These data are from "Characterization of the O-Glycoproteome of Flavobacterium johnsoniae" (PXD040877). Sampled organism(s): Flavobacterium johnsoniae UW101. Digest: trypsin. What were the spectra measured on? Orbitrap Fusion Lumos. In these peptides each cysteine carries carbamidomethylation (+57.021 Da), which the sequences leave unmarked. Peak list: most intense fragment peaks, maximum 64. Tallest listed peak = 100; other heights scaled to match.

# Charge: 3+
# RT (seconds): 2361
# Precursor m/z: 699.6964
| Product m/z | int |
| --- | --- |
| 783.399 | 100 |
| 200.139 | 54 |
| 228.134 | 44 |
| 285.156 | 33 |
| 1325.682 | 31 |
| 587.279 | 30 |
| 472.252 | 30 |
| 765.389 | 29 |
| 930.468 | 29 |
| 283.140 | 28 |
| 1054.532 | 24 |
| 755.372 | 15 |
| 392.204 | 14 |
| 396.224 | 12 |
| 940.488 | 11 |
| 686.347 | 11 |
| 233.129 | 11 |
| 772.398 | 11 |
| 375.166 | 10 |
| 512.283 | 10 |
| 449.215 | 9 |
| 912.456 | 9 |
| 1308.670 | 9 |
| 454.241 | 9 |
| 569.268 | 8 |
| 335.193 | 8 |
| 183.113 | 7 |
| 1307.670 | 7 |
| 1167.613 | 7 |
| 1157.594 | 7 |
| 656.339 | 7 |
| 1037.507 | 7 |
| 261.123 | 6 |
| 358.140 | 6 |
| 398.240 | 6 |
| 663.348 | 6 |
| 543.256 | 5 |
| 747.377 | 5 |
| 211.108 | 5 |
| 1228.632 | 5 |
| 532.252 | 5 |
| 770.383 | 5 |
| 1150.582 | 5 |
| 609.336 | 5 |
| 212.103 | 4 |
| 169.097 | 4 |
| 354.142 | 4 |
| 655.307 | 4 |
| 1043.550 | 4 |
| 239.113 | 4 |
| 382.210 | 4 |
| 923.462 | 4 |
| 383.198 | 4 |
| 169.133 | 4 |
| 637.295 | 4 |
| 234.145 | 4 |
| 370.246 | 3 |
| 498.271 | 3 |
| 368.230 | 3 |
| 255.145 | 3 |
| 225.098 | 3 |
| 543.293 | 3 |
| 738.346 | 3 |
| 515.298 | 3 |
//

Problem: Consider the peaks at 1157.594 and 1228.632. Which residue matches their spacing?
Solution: Delta = 71.038; match: alanine (A) (residue mass 71.037).

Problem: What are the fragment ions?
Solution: 169.097 int PA, 200.139 a2, 211.108 b2-NH3, 212.103 int NP, 228.134 b2, 233.129 int PY-CO, 234.145 y2, 239.113 int HT, 261.123 int PY, 283.140 int PAN, 285.156 b3, 335.193 y3, 354.142 int N(deam)HT, 370.246 a4, 375.166 int NPY, 382.210 int GINP, 383.198 y7-H2O^2+, 392.204 y7^2+, 396.224 int PANL, 398.240 b4, 449.215 int PVN(deam)H, 454.241 y4-H2O, 472.252 y4, 512.283 b5, 543.256 int PYPAN, 543.293 int PANLF, 569.268 y5-H2O, 587.279 y5, 609.336 b6, 637.295 int PVN(deam)HTS, 656.339 int PYPANL, 663.348 y12^2+, 686.347 y6, 755.372 b7-NH3, 765.389 y7-H2O, 772.398 b7, 783.399 y7, 912.456 y8-H2O, 923.462 b9-NH3, 930.468 y8, 940.488 b9, 1037.507 b10-NH3, 1043.550 y9, 1054.532 b10, 1150.582 b11-NH3, 1157.594 y10, 1167.613 b11, 1228.632 y11, 1307.670 y12-H2O, 1308.670 y12-H2O isotope, 1325.682 y12

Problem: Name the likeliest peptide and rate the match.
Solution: NLGINPYPANLFPVN(deam)HTSK, almost certain

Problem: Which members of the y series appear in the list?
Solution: y2, y3, y4, y5, y6, y7, y8, y9, y10, y11 and y12.